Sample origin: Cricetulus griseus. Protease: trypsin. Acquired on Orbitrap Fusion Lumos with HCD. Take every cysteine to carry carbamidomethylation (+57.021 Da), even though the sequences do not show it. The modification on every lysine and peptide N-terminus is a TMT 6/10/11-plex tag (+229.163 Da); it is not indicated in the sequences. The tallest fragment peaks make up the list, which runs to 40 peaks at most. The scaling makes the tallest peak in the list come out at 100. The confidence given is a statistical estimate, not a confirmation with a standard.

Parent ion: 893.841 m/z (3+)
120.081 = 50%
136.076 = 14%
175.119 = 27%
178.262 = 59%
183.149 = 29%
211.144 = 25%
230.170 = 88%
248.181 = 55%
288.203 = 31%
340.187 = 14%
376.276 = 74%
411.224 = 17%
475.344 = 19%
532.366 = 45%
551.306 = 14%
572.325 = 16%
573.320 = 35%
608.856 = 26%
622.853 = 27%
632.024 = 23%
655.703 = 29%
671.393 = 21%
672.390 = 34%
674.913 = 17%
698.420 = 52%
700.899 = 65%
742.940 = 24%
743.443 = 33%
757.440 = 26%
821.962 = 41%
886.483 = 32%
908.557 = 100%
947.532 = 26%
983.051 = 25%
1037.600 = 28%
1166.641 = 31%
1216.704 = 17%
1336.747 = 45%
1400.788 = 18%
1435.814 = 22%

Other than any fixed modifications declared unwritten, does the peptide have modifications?
The answer is no.

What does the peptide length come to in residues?
It contains 21 residues.

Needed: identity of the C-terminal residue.
Arginine, written R.

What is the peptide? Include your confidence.
WDRPLFTVVGLEEPLPLAEIR - 99%

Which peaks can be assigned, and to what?
175.119 y1, 288.203 y2, 698.420 y6, 908.557 y8, 1037.600 y9, 1166.641 y10, 1336.747 y12, 1435.814 y13, 573.320 b7++, 622.853 b8++, 672.390 b9++, 1400.788 b10, 700.899 b10++, 757.440 b11++, 821.962 b12++, 886.483 b13++, 183.149 int(PL-CO), 211.144 int(PL), 340.187 int(EPL), 411.224 int(PLAE), 120.081 Imm-F, 230.170 whole tag